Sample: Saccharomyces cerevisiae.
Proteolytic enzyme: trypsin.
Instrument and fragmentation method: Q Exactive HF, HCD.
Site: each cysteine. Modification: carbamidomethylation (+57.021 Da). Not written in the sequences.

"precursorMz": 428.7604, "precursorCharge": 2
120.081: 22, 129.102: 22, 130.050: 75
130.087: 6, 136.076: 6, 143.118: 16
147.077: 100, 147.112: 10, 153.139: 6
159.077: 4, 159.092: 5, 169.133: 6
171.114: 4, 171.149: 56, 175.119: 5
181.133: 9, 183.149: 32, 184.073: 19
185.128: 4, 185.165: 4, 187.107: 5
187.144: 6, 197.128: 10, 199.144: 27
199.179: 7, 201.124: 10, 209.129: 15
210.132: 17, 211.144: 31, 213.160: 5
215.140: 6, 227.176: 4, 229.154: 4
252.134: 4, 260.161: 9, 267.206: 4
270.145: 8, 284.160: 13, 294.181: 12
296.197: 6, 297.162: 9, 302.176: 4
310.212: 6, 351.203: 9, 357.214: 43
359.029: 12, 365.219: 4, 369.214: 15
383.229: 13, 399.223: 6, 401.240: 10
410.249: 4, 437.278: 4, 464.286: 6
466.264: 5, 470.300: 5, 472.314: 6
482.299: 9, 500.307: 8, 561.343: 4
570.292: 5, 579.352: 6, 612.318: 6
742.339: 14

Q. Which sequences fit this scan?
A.
#1 VVSTLPIQ (98%)

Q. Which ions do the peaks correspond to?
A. 130.050: y1-NH3; 147.077: y1; 171.149: a2; 181.133: b2-H2O; 183.149: int LP-CO; 187.107: int VS; 187.144: int TL-CO; 197.128: int TL-H2O; 199.144: b2; 211.144: int LP; 215.140: int TL; 260.161: y2; 357.214: y3; 369.214: b4-H2O; 399.223: int STLP; 401.240: int VSTL; 470.300: y4; 472.314: a5; 482.299: b5-H2O; 500.307: b5; 579.352: b6-H2O